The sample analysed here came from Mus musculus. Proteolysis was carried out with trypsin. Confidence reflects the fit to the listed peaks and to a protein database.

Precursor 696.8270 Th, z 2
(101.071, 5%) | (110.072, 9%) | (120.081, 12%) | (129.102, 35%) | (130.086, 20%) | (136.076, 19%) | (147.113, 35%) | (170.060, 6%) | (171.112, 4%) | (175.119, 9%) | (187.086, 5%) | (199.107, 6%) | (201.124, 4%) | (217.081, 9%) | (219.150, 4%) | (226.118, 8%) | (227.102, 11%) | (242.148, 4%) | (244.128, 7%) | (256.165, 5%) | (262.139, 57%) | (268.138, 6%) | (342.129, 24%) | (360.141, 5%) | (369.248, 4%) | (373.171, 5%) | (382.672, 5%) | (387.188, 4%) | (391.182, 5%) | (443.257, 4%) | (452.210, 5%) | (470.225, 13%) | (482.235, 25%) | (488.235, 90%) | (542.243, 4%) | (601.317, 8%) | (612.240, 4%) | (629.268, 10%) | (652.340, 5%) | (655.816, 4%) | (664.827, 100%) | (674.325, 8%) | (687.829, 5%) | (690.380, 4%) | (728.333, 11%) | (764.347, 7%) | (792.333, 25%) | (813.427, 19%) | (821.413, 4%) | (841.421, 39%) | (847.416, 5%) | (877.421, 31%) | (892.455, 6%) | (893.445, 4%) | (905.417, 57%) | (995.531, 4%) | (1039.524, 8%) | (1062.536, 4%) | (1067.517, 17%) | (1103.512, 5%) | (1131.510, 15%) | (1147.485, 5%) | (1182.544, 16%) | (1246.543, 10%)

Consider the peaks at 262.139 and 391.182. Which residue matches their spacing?
A gap of 129.043 fits glutamate (E), residue mass 129.043.

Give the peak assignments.
147.11,y1 +K
262.14,y2 +D
391.18,y3 +E
488.24,y4 +P
601.32,y5 +L
268.14,b2 +(pyro)-QR
482.24,b4 +VD
629.27,b5 +M(ox)
792.33,b6 +Y
905.42,b7 +L
1131.51,b9 +PE
1246.54,b10 +D
129.10,y1-H2O
130.09,y1-NH3
244.13,y2-H2O
373.17,y3-H2O
470.23,y4-H2O
847.42,y7-CH4SO
612.24,b5-NH3
728.33,b6-CH4SO
841.42,b7-CH4SO
1067.52,b9-CH4SO
1182.54,b10-CH4SO
877.42,a7
1103.51,a9
664.83,parent-CH4SO^2
199.11,int PE-CO
227.10,int PE
342.13,int PED
101.07,imm Q
136.08,imm Y

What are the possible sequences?
(pyro)-QRVDM(ox)YLPEDK
Certainty: confident, 99%
Also possible: none close